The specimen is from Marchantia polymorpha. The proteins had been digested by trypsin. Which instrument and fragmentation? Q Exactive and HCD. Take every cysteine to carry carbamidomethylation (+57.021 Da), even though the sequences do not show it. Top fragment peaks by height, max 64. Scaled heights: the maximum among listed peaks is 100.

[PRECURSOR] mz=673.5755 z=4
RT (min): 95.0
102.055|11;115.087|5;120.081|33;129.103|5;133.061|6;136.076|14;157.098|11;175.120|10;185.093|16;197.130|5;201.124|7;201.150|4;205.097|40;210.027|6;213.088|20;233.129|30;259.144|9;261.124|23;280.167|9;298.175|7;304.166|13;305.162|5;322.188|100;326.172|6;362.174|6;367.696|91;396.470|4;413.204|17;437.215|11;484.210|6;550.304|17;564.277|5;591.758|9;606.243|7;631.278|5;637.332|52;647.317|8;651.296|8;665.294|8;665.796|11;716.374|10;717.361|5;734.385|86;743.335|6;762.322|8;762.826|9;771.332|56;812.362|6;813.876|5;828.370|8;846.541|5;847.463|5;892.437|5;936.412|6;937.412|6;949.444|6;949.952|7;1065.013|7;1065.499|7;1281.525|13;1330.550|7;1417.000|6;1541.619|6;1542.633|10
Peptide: FGVPYTEDSFARDFPDLPSLDFR (prob. 99%)
Modifications: none; Precursor mass error: +2.8 ppm; Neutral mass: 2690.273 Da
Identified fragments:
102.055|11 [imm. E];115.087|5 [n/a];120.081|33 [imm. F];129.103|5 [internal GV-CO];133.061|6 [n/a];136.076|14 [imm. Y];157.098|11 [internal GV];175.120|10 [y1];185.093|16 [internal PS];197.130|5 [internal VP];201.124|7 [internal SL];201.150|4 [n/a];205.097|40 [b2];210.027|6 [n/a];213.088|20 [internal PD];233.129|30 [internal PY-CO];259.144|9 [n/a];261.124|23 [internal PY];280.167|9 [internal LPS-H2O];298.175|7 [internal LPS];304.166|13 [b3];305.162|5 [y2-NH3];322.188|100 [y2];326.172|6 [internal PDL];362.174|6 [internal PYT];367.696|91 [y6++];396.470|4 [n/a];413.204|17 [internal DLPS];437.215|11 [y3];484.210|6 [n/a];550.304|17 [y4];564.277|5 [b5];591.758|9 [n/a];606.243|7 [internal PYTED];631.278|5 [n/a];637.332|52 [y5];647.317|8 [b6-H2O];651.296|8 [n/a];665.294|8 [n/a];665.796|11 [n/a];716.374|10 [y6-H2O];717.361|5 [y6-NH3];734.385|86 [y6];743.335|6 [b13++];762.322|8 [n/a];762.826|9 [n/a];771.332|56 [n/a];812.362|6 [n/a];813.876|5 [n/a];828.370|8 [n/a];846.541|5 [n/a];847.463|5 [y7];892.437|5 [n/a];936.412|6 [n/a];937.412|6 [n/a];949.444|6 [n/a];949.952|7 [n/a];1065.013|7 [n/a];1065.499|7 [n/a];1281.525|13 [n/a];1330.550|7 [n/a];1417.000|6 [n/a];1541.619|6 [n/a];1542.633|10 [n/a]